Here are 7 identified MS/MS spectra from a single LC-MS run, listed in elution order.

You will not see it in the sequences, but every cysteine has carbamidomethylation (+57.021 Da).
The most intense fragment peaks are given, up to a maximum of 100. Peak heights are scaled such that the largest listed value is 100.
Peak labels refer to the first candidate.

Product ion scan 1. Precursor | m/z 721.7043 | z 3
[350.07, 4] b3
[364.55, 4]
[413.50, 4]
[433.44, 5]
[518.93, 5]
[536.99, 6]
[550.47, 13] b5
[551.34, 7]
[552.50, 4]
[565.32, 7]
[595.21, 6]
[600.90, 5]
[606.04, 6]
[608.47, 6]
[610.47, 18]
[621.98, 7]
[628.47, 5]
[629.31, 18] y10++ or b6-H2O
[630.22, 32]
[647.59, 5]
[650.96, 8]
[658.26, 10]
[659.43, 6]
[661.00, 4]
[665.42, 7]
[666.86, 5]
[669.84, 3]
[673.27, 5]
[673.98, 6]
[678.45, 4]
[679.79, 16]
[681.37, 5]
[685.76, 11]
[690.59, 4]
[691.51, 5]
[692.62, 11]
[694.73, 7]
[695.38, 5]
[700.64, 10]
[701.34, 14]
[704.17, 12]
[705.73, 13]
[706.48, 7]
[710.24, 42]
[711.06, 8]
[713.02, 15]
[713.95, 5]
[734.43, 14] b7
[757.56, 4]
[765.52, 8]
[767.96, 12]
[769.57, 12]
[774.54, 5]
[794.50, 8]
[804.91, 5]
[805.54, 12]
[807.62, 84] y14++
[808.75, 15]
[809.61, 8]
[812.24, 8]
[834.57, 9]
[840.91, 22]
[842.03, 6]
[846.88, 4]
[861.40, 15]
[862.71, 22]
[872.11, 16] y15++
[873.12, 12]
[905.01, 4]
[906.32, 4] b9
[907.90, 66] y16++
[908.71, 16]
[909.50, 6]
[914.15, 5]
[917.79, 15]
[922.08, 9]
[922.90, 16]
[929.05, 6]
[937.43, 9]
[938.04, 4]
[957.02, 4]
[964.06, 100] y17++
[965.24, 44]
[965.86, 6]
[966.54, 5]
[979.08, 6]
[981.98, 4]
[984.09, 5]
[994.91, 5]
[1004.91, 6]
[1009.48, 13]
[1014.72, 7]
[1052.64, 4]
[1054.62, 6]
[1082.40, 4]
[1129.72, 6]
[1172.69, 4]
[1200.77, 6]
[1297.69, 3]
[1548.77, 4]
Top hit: VHLAEPSGDPARECKEIVR
Confidence in the match: high, 99%
Molecular formula: C91H151N29O30S
Intensity explained: 29%

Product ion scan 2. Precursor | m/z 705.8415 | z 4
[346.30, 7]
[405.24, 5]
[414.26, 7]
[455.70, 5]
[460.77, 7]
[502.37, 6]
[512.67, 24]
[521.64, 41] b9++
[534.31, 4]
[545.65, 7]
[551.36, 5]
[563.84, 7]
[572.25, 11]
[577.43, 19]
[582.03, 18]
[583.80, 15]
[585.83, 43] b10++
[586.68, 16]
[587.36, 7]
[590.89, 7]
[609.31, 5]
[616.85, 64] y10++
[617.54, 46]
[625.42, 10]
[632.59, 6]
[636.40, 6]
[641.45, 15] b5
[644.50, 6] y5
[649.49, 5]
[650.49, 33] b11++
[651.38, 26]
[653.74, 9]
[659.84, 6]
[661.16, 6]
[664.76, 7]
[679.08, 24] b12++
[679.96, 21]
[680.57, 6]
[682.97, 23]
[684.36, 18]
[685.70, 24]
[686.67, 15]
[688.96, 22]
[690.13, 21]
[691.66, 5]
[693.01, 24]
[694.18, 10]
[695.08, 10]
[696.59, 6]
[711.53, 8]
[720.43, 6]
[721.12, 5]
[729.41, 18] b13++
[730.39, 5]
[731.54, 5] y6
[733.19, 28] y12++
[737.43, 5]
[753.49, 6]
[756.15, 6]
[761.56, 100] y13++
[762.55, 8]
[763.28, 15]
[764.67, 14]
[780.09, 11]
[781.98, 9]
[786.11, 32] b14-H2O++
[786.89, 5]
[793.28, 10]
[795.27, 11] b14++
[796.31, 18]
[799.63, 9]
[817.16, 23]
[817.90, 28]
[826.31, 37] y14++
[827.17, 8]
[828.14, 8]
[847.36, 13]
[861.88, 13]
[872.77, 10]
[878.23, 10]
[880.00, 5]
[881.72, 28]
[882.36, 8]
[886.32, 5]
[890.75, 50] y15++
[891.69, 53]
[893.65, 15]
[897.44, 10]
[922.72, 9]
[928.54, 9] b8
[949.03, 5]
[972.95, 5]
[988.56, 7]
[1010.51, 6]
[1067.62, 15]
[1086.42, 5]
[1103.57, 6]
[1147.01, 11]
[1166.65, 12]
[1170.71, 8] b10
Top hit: KLMHMADTIEEGTMPKEM[+15.9949]SDIIQR
Confidence in the match: high, 98%
Molecular formula: C117H198N32O40S4
Intensity explained: 35%

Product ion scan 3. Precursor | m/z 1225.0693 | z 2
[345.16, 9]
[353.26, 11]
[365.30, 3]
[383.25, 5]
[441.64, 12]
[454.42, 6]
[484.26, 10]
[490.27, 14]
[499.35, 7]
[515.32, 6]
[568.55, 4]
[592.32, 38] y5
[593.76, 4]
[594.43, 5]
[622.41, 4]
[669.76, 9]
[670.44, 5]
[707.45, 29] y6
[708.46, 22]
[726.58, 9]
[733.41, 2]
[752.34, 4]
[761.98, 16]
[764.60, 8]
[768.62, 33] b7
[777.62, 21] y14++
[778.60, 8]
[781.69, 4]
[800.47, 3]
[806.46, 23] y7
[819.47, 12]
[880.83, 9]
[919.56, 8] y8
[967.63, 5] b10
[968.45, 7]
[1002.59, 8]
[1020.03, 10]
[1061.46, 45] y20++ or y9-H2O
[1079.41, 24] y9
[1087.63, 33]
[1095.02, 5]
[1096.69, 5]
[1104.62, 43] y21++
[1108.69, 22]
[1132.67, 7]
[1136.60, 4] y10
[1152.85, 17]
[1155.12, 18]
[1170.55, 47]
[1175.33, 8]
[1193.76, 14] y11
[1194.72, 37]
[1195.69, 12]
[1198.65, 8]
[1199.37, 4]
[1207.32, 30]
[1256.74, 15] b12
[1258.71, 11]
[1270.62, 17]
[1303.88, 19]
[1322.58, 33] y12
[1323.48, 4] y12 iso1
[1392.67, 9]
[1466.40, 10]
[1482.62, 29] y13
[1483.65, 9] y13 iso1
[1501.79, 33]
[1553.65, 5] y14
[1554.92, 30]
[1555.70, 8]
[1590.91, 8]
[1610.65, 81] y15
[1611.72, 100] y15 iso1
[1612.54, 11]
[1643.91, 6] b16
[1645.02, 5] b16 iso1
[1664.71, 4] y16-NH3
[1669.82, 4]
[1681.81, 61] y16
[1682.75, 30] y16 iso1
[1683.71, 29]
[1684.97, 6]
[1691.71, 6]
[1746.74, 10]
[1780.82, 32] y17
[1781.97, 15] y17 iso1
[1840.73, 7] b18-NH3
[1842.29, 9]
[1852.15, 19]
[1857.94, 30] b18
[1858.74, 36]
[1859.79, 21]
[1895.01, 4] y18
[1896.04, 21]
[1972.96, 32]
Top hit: KLSPENVAGACEGGCLVDCGSLR
Confidence in the match: high, 99%
Molecular formula: C98H165N31O36S3
Intensity explained: 47%

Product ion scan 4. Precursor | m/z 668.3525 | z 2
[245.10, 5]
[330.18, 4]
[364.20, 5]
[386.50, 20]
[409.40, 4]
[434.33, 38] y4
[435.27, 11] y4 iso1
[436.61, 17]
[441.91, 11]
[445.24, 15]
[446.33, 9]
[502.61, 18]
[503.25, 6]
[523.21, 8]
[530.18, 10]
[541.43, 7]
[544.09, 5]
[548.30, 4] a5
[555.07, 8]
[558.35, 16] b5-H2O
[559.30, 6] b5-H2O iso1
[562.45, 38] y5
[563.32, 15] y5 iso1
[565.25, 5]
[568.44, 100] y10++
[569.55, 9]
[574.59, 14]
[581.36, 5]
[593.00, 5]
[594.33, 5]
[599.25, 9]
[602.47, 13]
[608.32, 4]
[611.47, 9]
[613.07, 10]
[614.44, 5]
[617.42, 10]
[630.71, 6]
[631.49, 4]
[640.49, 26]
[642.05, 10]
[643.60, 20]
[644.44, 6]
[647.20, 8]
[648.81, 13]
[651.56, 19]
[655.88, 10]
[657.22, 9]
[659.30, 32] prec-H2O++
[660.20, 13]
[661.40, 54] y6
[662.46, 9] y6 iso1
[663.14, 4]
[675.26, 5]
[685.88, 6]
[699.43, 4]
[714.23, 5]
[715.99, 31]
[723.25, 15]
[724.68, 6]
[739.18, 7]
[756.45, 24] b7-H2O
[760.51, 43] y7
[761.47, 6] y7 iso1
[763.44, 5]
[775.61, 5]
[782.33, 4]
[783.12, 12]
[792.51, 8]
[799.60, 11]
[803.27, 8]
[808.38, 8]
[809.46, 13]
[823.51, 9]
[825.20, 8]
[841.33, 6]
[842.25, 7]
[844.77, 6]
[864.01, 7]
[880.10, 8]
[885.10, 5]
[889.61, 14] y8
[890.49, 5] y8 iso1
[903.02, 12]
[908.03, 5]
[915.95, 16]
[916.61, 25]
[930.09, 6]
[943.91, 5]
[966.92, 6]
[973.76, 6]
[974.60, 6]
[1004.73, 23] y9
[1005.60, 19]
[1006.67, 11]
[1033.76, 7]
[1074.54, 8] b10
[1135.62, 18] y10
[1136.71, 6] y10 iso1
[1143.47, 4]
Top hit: SLMDEVVKATSR
Confidence in the match: high, 99%
Molecular formula: C55H98N16O20S
Intensity explained: 39%

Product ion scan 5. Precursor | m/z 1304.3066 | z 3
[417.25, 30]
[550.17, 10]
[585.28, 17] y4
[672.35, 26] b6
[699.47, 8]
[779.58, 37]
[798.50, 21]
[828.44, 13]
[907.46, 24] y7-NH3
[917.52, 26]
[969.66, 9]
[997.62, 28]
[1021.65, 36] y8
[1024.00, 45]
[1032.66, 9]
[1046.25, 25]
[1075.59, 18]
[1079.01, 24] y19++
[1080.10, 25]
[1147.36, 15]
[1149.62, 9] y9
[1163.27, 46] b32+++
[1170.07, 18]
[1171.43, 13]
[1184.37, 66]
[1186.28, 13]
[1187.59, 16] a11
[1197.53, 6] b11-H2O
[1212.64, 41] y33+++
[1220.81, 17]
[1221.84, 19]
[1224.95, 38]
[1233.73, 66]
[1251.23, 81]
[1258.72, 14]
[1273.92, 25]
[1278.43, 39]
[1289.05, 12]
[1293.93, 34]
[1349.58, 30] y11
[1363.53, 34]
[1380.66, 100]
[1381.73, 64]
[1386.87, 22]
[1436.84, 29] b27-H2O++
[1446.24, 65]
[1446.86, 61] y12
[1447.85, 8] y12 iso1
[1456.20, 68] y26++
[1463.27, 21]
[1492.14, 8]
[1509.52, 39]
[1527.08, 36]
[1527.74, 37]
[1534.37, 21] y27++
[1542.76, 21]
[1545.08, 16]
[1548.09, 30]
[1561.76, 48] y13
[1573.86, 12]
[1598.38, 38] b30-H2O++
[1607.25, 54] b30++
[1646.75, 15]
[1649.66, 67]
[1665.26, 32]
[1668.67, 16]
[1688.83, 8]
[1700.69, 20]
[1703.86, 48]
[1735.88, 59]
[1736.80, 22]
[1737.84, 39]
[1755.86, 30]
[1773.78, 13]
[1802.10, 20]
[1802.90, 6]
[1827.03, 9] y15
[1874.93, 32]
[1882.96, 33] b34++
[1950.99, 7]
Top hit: EFPIANGDRQSPVDIDTGTAQHDPSLQPLLICYDK
Confidence in the match: fairly high, 90%
Molecular formula: C170H264N46O58S
Intensity explained: 27%

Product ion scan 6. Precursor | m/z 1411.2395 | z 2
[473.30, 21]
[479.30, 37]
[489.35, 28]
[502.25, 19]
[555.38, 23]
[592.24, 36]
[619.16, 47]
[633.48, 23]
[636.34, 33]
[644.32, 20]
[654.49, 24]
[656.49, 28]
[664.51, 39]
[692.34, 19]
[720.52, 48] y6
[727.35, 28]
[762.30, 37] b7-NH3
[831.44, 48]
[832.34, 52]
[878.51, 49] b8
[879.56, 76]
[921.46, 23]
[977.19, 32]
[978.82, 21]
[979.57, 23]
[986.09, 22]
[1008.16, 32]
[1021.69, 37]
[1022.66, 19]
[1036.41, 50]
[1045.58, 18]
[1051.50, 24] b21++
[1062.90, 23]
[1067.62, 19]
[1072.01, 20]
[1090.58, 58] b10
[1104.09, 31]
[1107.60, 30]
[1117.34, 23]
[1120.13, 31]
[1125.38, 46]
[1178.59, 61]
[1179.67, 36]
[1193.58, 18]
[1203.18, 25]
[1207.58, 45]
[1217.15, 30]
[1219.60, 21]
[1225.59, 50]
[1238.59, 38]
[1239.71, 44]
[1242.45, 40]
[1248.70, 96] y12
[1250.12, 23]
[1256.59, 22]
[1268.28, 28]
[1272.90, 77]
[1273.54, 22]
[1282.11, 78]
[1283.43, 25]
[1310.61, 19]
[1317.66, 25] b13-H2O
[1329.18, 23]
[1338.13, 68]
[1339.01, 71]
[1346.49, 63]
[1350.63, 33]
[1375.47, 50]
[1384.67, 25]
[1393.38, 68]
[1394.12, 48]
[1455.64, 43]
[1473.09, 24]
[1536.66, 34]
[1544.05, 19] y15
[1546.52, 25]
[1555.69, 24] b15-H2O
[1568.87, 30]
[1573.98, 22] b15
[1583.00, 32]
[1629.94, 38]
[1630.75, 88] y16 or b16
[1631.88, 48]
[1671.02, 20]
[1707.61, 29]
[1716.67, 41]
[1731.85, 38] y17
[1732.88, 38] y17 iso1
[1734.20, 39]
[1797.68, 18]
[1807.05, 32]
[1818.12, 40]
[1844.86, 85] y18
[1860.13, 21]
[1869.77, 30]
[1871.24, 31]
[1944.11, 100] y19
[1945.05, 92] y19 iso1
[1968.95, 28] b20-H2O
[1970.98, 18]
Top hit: YSADKDVVVLTSGHTGGVAEDIAYILK
Confidence in the match: high, 99%
Molecular formula: C126H201N31O42
Intensity explained: 23%

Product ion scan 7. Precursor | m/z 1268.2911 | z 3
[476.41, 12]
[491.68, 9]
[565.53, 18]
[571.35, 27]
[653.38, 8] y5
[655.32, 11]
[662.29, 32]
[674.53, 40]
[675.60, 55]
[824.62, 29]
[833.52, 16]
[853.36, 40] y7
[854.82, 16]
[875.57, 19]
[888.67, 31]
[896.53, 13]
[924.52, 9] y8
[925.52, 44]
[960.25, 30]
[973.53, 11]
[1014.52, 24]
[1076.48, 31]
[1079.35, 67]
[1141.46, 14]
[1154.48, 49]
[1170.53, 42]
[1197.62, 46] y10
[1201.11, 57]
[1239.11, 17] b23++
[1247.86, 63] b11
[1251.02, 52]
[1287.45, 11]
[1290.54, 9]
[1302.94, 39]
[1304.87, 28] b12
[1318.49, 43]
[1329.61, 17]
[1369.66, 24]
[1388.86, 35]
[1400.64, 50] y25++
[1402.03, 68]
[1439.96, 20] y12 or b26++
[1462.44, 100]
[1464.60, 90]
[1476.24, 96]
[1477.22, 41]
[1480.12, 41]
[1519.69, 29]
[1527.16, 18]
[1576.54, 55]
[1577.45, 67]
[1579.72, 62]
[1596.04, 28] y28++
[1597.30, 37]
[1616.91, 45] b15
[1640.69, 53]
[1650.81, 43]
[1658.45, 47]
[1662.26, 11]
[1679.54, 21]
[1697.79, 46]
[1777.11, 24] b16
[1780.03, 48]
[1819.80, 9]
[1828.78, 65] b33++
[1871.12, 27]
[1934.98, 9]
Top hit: VTTIVVNIYEDGVRGCDALNSSLECLAAEYPM[+15.9949]VK
Confidence in the match: fairly high, 90%
Molecular formula: C163H264N42O56S3
Intensity explained: 19%

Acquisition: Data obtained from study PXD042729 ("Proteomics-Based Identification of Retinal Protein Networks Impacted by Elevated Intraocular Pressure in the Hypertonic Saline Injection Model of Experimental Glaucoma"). Organism: Rattus norvegicus. The study asks how elevated intraocular pressure changes the retina proteome in a rat model of glaucoma. Ocular hypertension was induced in male retired breeder Brown Norway rats by hypertonic saline injection into an episcleral vein, and retinae were collected three weeks later. These were compared with normotensive control retinae by label-free shotgun proteomics, with selected proteins verified by targeted PRM. Sample details: strain: Brown Norway; material: retina. Peptides were produced with trypsin as the protease. MS/MS acquired on LTQ Orbitrap Velos. The fragment scans are low resolution (about ±0.5 m/z).